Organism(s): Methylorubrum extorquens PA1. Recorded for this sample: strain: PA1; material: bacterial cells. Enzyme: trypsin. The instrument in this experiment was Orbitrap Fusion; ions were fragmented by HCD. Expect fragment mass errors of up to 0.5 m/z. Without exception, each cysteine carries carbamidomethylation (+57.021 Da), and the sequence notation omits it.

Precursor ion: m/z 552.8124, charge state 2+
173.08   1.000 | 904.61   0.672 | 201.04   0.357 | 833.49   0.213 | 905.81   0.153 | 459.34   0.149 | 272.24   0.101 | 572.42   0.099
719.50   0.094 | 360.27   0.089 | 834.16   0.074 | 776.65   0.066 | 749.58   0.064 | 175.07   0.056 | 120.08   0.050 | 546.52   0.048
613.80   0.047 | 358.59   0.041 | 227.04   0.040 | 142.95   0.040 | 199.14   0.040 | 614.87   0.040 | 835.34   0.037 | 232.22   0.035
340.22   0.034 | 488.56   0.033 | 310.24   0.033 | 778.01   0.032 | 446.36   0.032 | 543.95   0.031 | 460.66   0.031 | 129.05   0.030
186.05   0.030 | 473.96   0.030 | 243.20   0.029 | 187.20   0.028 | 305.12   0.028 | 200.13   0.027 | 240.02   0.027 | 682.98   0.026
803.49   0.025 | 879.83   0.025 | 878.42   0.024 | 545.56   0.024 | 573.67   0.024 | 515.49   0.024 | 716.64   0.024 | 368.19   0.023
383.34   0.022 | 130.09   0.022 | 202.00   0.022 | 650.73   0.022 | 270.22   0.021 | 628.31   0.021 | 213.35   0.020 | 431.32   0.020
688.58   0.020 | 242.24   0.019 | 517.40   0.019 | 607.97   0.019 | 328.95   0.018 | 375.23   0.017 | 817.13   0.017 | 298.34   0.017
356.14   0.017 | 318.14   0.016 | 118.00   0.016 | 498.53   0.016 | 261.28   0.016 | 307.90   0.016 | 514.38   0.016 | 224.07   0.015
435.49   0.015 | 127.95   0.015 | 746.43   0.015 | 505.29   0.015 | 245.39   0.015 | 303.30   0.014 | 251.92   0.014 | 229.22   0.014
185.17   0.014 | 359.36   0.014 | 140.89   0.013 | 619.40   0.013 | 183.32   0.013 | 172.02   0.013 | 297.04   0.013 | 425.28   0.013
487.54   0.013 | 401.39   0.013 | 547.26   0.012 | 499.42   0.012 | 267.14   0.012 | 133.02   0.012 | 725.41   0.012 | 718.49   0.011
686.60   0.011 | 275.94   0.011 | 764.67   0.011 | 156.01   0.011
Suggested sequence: TVAGGFLVQGR, 0.99
Modified residues: none | Molecular formula: C49H81N15O14 | Organism: Methylorubrum extorquens
Assignments:
* 232.22 = y2 +GR
* 360.27 = y3 +Q
* 459.34 = y4 +V
* 572.42 = y5 +L
* 719.50 = y6 +F
* 833.49 = y8 +GG
* 904.61 = y9 +A
* 201.04 = b2 +TV
* 272.24 = b3 +A
* 368.19 = b5-H2O
* 173.08 = a2
* 120.08 = immonium F
* 905.81 = y9 M+1